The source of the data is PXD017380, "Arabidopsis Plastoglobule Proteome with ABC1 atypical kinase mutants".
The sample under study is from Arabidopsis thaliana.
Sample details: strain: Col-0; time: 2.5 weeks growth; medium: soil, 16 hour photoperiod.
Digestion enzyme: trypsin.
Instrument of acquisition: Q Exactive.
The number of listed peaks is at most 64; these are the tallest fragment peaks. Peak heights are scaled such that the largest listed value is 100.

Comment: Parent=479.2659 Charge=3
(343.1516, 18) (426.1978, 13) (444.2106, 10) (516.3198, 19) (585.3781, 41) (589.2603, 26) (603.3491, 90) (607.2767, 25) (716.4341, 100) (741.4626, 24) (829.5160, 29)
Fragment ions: y4 (516.3198), y5 (603.3491), y6 (716.4341), y7 (829.5160), b5 (607.2767), b5-H2O (589.2603), int. DLNT (444.2106)
Candidate sequences:
- YDLNTIISSK[Carbamidomethyl]PK - 35%